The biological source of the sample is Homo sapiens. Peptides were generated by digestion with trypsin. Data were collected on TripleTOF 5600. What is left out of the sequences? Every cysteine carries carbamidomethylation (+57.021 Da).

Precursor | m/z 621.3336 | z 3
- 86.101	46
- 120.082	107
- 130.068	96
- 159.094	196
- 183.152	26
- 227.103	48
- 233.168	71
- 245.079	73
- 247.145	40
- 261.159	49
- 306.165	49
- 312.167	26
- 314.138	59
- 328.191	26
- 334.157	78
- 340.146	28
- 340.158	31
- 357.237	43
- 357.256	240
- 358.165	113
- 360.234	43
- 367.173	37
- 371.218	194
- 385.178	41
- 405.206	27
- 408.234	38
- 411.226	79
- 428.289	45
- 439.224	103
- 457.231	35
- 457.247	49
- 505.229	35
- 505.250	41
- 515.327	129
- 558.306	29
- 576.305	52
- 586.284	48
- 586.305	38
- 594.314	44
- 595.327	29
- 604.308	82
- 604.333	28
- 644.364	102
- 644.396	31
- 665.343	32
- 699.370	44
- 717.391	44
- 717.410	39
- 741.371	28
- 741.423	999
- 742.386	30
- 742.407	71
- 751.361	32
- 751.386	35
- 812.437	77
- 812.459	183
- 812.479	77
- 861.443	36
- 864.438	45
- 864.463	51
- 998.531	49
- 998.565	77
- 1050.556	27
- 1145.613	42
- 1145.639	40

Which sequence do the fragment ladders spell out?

The 3+ precursor at m/z 621.3336 corresponds to a neutral mass of 1860.979 Da.

The y series is read from the C-terminus and starts from water plus a proton (19.018):
y(n) 357.256: +338.238 = unidentified residues
y(n) 428.289: +71.033 = A
y(n) 515.327: +87.038 = S
y(n) 644.364: +129.037 = E
y(n) 741.423: +97.059 = P
y(n) 812.459: +71.036 = A
y(n) 998.531: +186.072 = W
y(n) 1145.613: +147.082 = F
Step from the final y ion to the whole peptide (MH+): 716.37 = unidentified residues

b series | from N-terminus | start H+ (1.007):
b2 245.079: +244.072 = a gap that fits D + E, or M(+15.99) + P (order open)
b3 358.165: +113.086 = L/I
b4 457.231: +99.066 = V
b5 604.308: +147.077 = F
b6 717.391: +113.083 = L/I
b8 1050.556: +333.165 = a gap that fits F + W (order open)

Combined: <244.072>LVFLFWAPESA<338.238>. These steps give only the mass of each gap. L is written for L/I.

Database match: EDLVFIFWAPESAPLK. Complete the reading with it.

- ED: calculated 244.070, observed 244.072
- PLK: calculated 338.232, observed 338.238
Peptide mass: 1860.966 Da (calculated).

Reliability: 99%
Matched peaks: 741.423 [y7], 357.256 [y3], 159.094 [imm. W], 371.218 [y7++], 812.459 [y8], 515.327 [y5], 358.165 [b3], 120.082 [imm. F], 439.224 [b4-H2O], 644.364 [y6], 604.308 [b5], 334.157 [int FW], 245.079 [b2], 314.138 [int PES], 576.305 [a5], 306.165 [int FW-CO], 998.531 [y9], 227.103 [int PE], 586.284 [b5-H2O], 428.289 [y4], 864.438 [b7], 717.391 [b6], 699.370 [b6-H2O], 594.314 [int FIFW], 360.234 [int LVF], 1145.613 [y10], 385.178 [int APES], 408.234 [int FIF], 457.231 [b4], 340.146 [b3-H2O], 1050.556 [b8], 328.191 [int DLV]